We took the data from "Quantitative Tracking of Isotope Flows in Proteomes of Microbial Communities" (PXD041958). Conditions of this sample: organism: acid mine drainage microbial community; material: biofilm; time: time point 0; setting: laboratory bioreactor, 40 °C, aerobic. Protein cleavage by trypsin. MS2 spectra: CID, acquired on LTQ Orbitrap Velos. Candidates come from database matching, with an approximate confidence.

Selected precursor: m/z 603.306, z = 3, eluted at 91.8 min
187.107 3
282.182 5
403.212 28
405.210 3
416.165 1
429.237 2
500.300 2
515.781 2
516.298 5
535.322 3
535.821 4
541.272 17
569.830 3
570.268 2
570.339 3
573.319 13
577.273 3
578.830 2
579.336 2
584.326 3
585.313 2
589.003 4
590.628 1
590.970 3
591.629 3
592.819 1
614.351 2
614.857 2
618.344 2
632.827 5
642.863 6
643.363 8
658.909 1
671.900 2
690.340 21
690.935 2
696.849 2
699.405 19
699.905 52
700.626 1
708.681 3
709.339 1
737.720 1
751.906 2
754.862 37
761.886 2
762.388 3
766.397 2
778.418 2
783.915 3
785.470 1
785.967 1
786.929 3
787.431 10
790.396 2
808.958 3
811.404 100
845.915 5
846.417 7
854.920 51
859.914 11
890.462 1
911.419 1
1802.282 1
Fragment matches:
m/z 515.78: y8^2+
m/z 632.83: y10^2+
m/z 690.34: y11^2+
m/z 754.86: y12^2+
m/z 811.40: y13^2+
m/z 541.27: y13^3+
m/z 854.92: y14^2+
m/z 187.11: b2
m/z 429.24: b4
m/z 579.34: y4-H2O
m/z 845.92: y14-H2O^2+
m/z 282.18: b3-H2O
m/z 846.42: y14-H2O^2+ isotope
Peptide matches:
* VSLEDAYAFQSFFRK	90%
Mods: none; Molecular formula: C85H122N20O24; Intensity explained: 51%; Backbone bonds with an ion: 6 of 14; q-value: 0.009; Residues whose order the peaks leave open: A6-Y7, A8-K15